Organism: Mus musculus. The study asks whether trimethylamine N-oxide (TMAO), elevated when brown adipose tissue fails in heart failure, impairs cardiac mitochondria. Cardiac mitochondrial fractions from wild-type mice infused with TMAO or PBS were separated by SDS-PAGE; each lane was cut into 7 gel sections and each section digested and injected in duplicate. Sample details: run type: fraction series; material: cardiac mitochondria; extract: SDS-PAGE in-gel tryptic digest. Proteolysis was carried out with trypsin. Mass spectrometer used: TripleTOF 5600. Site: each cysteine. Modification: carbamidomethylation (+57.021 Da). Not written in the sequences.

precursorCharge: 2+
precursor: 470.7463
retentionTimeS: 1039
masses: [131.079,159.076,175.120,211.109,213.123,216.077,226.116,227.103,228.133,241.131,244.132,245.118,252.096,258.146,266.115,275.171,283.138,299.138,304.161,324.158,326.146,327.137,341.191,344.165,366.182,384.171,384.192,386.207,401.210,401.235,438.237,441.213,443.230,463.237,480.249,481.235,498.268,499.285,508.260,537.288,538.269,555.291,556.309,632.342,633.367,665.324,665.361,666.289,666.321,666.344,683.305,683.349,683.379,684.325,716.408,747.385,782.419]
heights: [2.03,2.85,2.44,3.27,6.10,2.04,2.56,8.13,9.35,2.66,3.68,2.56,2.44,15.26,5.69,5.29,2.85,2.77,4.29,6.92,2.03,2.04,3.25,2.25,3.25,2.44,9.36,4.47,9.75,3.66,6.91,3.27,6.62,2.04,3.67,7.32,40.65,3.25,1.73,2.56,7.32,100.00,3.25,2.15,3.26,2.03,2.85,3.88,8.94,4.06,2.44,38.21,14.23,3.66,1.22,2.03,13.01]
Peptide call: TLDAPGPNR (confidence 0.50); SVQQPEPR (confidence 0.05); none of these (confidence 0.45)
Measured neutral mass: 939.478 Da
Marked peaks (top candidate):
175.12	y1
366.18	PGPN internal
386.21	y3
401.21	b4
443.23	y4
480.25	b5-H2O
498.27	b5
537.29	b6-H2O
555.29	b6